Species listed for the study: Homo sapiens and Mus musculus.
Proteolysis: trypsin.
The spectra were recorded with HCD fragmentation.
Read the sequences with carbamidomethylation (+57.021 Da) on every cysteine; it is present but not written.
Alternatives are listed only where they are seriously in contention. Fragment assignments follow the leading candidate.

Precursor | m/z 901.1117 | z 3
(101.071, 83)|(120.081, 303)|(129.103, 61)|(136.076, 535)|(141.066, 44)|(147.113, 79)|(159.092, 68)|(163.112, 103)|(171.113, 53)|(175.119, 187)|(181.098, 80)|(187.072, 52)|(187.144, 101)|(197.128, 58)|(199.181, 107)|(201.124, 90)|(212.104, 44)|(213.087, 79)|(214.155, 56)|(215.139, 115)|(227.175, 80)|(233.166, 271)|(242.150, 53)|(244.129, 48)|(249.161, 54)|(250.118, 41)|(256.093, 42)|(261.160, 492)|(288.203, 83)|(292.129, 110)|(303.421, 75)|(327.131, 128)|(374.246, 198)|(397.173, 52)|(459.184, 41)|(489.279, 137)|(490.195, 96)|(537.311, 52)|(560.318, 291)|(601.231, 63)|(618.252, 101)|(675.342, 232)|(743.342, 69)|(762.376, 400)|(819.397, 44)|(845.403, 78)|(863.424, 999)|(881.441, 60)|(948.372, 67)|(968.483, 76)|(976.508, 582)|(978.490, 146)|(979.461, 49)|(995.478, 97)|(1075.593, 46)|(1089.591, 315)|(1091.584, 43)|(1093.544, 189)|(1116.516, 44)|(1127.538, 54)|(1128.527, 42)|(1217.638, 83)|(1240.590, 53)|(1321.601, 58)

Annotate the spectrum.
175.119 → y1 +R
288.203 → y2 +I
489.279 → y4 +SN
560.318 → y5 +A
675.342 → y6 +D
762.376 → y7 +S
863.424 → y8 +T
976.508 → y9 +I
1089.591 → y10 +L
261.160 → b2 +FL
374.246 → b3 +L
537.311 → b4 +Y
881.441 → b7 +TNE
995.478 → b8 +N
1321.601 → b11 +PDN
233.166 → a2
187.072 → int(DA)
187.144 → int(IT-CO)
197.128 → int(IT-H2O)
199.181 → int(LL-CO)
212.104 → int(NP)
213.087 → int(PD)
214.155 → int(QL-CO)
215.139 → int(IT)
227.175 → int(LL)
242.150 → int(QL)
292.129 → int(YQ)
327.131 → int(NPD)
459.184 → int(TNEN)
490.195 → int(PDNY)
618.252 → int(PDNYQ)
101.071 → immonium Q
120.081 → immonium F
136.076 → immonium Y

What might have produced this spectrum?
FLLYTNENPDNYQLITSDASNIR (prob. 99%)

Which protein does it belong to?
Pancreatic triacylglycerol lipase (Pnlip, Q6P8U6, Mus musculus), residues 55 to 77; the same sequence is also encoded elsewhere (other genes: 1).